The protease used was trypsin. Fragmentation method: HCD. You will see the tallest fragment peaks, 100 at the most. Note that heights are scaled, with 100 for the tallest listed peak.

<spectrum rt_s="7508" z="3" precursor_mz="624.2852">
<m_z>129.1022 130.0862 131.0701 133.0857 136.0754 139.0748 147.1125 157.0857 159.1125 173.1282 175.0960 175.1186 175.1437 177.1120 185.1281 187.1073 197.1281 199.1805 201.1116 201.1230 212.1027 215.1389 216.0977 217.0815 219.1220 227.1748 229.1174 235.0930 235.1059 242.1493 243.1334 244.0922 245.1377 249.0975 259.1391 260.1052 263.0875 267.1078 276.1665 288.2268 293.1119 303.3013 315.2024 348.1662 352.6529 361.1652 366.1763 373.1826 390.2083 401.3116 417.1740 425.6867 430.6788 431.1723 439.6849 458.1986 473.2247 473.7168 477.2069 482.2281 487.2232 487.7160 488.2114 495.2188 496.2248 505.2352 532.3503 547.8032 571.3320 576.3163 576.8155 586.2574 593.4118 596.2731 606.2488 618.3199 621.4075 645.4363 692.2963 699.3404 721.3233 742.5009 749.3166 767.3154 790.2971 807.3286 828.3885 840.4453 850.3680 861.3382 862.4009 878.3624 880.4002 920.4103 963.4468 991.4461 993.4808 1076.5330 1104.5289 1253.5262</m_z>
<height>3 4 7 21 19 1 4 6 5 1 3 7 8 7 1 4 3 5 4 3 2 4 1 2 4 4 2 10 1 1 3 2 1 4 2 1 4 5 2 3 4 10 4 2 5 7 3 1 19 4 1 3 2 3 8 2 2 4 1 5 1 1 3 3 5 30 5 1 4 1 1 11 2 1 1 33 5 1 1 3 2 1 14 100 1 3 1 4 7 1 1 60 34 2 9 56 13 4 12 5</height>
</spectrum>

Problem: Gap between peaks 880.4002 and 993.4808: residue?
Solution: The two peaks differ by 113.0806; this matches leucine or isoleucine (L/I), residue mass 113.0841.

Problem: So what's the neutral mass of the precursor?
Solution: 1869.834 Da. Working: subtract the proton mass 1.00728 from the m/z, then multiply by 3.

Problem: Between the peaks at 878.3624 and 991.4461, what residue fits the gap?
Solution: Subtraction gives 113.0837, which matches the residue mass of leucine or isoleucine (L/I) (113.0841).

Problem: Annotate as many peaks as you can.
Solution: 767.3154 (y6), 878.3624 (b7), 991.4461 (b8), 880.4002 (y7), 618.3199 (y5), 505.2352 (y4), 390.2083 (y3), 136.0754 (Y immonium), 749.3166 (b6), 993.4808 (y8), 1104.5289 (b9), 586.2574 (b5), 235.0930 (int. LC[Methylthio]-CO), 963.4468 (a8), 439.6849 (b7(2+)), 850.3680 (a7), 175.1186 (y1), 199.1805 (int. LL-CO), 1253.5262 (b10), 496.2248 (b8(2+)), 293.1119 (int. YE), 227.1748 (int. LL), 263.0875 (int. LC[Methylthio]), 1076.5330 (a9), 215.1389 (int. EL-CO), 431.1723 (b7-NH3(2+)), 488.2114 (y4-NH3), 201.1230 (int. LD-CO), 243.1334 (int. EL), 458.1986 (b4), 259.1391 (y2-NH3), 721.3233 (a6), 244.0922 (int. DQ), 430.6788 (b7-H2O(2+)), 276.1665 (y2), 229.1174 (int. LD), 487.7160 (b8-NH3(2+)), 861.3382 (b7-NH3), 487.2232 (y4-H2O), 373.1826 (y3-NH3), 216.0977 (int. NT)

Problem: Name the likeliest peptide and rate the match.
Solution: ADRDQYELLC[Methylthio]LDNTR (0.99)